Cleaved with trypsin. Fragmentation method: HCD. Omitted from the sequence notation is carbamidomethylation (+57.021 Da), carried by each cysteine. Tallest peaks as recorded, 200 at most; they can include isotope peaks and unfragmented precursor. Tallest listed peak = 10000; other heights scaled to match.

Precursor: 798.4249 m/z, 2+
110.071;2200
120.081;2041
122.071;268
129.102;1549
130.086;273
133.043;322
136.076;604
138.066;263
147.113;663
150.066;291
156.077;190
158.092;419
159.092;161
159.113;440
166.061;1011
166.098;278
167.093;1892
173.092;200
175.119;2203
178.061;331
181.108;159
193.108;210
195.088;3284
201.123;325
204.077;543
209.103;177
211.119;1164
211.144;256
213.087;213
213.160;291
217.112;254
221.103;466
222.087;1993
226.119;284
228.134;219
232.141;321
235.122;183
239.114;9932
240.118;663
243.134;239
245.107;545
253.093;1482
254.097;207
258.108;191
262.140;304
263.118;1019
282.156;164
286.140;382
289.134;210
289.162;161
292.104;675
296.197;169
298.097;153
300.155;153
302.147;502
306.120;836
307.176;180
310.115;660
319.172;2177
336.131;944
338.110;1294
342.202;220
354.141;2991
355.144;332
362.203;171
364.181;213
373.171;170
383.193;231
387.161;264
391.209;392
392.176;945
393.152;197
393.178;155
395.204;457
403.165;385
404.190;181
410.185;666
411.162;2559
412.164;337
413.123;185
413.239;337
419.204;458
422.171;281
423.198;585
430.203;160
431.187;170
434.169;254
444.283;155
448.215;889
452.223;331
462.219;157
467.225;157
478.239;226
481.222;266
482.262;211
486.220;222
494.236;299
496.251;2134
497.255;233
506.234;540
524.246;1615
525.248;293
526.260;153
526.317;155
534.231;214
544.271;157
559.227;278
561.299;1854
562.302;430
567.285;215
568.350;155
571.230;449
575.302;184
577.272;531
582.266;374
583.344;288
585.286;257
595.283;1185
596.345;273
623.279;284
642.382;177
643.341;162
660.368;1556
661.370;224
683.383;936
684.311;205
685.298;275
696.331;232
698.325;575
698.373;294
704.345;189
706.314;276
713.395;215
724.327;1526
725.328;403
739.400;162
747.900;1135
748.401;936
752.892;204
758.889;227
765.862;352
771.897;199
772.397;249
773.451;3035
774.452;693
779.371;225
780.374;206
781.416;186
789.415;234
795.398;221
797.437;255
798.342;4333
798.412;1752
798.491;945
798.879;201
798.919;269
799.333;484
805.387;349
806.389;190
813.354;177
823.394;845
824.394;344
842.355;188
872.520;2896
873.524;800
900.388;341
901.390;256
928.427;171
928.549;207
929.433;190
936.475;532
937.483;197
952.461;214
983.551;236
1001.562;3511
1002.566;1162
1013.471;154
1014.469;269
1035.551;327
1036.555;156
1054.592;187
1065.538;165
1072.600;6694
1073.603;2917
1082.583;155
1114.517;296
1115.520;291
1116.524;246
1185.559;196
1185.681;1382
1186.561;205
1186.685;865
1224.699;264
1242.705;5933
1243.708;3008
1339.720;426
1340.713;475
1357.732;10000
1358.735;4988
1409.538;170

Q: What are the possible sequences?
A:
#1 THDGLAEVLVLESGR (99%)

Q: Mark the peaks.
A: y1 175.119; y2 232.141; y3 319.172; y4 448.215; y5 561.299; y6 660.368; y7 773.451; y8 872.520; y9 1001.562; y10 1072.600; y11 1185.681; y12 1242.705; y13 1357.732; y14++ 747.900; b2 239.114; b3 354.141; b4 411.162; b5 524.246; b6 595.283; b7 724.327; b8 823.394; b9 936.475; b10 1035.551; y1-NH3 158.092; y3-NH3 302.147; y4-H2O 430.203; y4-NH3 431.187; y5-NH3 544.271; y6-NH3 643.341; y9-H2O 983.551; y10-H2O 1054.592; y12-H2O 1224.699; y13-H2O 1339.720; y13-NH3 1340.713; b2-H2O 221.103; b3-H2O 336.131; b4-H2O 393.152; b5-H2O 506.234; b6-H2O 577.272; b7-H2O 706.314; b8-H2O 805.387; a2 211.119; a5 496.251; a6 567.285; a7 696.331; a8 795.398; parent-H2O++ 789.415; internal-VL 213.160; internal-LE 243.134; internal-HD 253.093; internal-DGL 286.140; internal-AEV 300.155; internal-HDG 310.115; internal-EVL 342.202; internal-LAEV 413.239; internal-HDGL 423.198; imm(H) 110.071; b2 isotope 240.118; internal-HD isotope 254.097; b3 isotope 355.144; b4 isotope 412.164; a5 isotope 497.255; b5 isotope 525.248; y5 isotope 562.302; y6 isotope 661.370; b7 isotope 725.328; y14++ isotope 748.401; y7 isotope 774.452; b8-H2O isotope 806.389; b8 isotope 824.394; y8 isotope 873.524; b9 isotope 937.483; y9 isotope 1002.566; b10 isotope 1036.555; y10 isotope 1073.603; y11 isotope 1186.685; y12 isotope 1243.708; y13 isotope 1358.735

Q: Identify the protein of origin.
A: APC membrane recruitment protein 2 (AMER2, Q8N7J2), residues 105 to 119.

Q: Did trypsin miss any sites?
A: Missed cleavages: none.

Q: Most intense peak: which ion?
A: m/z 1357.732 represents y13, namely the last 13 residues (DGLAEVLVLESGR), charge 1+.

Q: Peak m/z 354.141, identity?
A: The identity of the m/z 354.141 peak is b3: the first 3 residues (THD), charge 1+.